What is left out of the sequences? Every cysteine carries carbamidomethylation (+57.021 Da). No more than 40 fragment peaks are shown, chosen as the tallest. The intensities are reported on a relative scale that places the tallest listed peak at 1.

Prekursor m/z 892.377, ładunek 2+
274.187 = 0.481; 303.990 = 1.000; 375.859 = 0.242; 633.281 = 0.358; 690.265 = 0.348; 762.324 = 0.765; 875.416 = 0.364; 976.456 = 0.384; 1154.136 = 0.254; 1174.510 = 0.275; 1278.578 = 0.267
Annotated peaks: {"762.324": "y6", "274.187": "y2", "976.456": "y8", "875.416": "y7", "633.281": "y5", "1174.510": "y10-17", "1278.578": "y11"}
Leading candidate: ESSDSSNTTIEDEDVR
Confidence in the match: 90%
Alternative assignments: none
Formula: C68H110N20O36
Monoisotopic mass: 1782.7392 Da
Share of listed intensity explained: 61%
From protein: calcium/calmodulin-dependent protein kinase (camk2b2, A0A8M3AXB0)
Position in protein: 388-403
Species: Danio rerio
Precursor neutral mass: 1782.739 Da

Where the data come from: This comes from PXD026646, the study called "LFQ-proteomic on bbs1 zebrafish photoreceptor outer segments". The sample originates from Danio rerio. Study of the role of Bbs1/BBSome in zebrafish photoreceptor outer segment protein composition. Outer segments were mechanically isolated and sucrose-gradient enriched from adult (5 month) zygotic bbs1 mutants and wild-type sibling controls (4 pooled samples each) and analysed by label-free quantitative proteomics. Sample details: material: photoreceptor outer segments (retina); genotype: wild type sibling; time: adult, 5 months; extract: sucrose gradient enriched outer segments. Digestion enzyme: trypsin. Fragmentation was carried out by HCD, with Q Exactive HF as the instrument.